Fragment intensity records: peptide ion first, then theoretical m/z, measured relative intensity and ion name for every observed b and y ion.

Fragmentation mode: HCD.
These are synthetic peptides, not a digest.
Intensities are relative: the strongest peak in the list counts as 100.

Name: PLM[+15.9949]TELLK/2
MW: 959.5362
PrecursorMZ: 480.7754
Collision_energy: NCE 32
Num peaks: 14
147.113 100 y1
211.144 70 b2
260.197 32 y2
358.180 30 b3
373.281 15 y3
432.249 7 y7²⁺
459.227 10 b4
502.324 6 y4
588.270 37 b5
603.371 31 y5
701.354 23 b6
750.407 89 y6
814.438 4 b7
863.491 61 y7

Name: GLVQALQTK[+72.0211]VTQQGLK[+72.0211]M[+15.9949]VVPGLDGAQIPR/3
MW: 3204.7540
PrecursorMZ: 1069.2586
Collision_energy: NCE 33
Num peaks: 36
171.113 3 b2
175.119 4 y1
270.181 3 b3
272.172 9 y2
385.256 2 y3
398.240 2 b4
469.277 5 b5
512.283 8 y10²⁺
513.314 1 y4
561.817 1 y11²⁺
582.361 5 b6
584.352 1 y5
641.373 21 y6
710.420 2 b7
756.400 7 y7
762.923 1 b14²⁺
784.927 1 y14²⁺
811.467 2 b8
841.469 1 y15²⁺
869.484 2 y8
926.505 6 y9
1011.583 2 b9
1023.558 100 y10
1110.652 4 b10
1122.627 19 y11
1211.699 1 b11
1221.695 8 y12
1339.758 1 b12
1368.730 6 y13
1467.802 1 b27²⁺
1467.817 1 b13
1468.797 1 y26²⁺
1524.838 1 b14
1568.846 2 y14
1637.922 1 b15
1738.952 1 y16

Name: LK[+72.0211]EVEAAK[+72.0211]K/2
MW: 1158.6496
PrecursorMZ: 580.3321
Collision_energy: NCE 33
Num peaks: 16
147.113 30 y1
314.207 45 b2
347.229 38 y2
359.211 2 y6²⁺
418.266 23 y3
443.250 23 b3
489.303 22 y4
523.790 15 y8²⁺
542.318 2 b4
618.346 30 y5
671.361 1 b5
717.414 47 y6
742.398 1 b6
813.435 2 b7
846.457 100 y7
1046.573 18 y8

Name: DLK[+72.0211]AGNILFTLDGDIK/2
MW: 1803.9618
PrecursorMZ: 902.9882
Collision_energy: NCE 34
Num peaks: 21
147.113 23 y1
229.118 27 b2
260.197 29 y2
375.224 5 y3
429.234 100 b3
432.245 42 y4
500.271 7 b4
511.282 4 y9²⁺
547.272 24 y5
557.293 3 b5
660.356 19 y6
687.369 7 b12²⁺
761.404 38 y7
784.420 14 b7
908.472 45 y8
1021.556 46 y9
1134.641 11 y10
1248.683 10 y11
1305.705 31 y12
1376.742 36 y13
1576.858 3 y14